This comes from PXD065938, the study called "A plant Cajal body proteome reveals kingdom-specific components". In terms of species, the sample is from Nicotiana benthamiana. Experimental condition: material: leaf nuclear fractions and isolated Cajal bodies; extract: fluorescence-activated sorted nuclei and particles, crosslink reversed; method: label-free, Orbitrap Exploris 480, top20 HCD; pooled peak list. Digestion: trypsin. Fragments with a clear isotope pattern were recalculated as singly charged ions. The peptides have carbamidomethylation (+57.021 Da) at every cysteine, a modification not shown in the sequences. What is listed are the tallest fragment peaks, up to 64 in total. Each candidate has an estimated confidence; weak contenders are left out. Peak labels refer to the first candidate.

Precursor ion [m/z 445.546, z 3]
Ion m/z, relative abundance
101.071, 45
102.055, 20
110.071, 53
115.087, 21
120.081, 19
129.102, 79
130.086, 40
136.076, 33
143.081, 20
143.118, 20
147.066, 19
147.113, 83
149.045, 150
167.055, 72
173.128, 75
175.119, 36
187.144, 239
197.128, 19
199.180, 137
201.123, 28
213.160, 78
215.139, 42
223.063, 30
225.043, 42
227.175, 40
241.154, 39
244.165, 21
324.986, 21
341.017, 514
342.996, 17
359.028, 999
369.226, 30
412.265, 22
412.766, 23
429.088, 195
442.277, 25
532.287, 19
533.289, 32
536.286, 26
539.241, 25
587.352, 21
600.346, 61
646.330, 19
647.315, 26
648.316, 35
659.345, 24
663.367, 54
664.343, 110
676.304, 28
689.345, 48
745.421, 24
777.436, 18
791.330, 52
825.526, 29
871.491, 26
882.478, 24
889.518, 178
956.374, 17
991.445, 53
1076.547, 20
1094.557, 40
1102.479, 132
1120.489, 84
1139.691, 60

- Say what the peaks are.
  y1 147.113
y5 539.241
y6 676.304
y7 791.330
y9 991.445
y10 1120.489
b2 215.139
y1-H2O 129.102
y1-NH3 130.086
y10-H2O 1102.479
b2-H2O 197.128
a2 187.144
E immonium 102.055
H immonium 110.071
Y immonium 136.076

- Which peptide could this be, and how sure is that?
  1) TIESIDHGGYDK | 0.99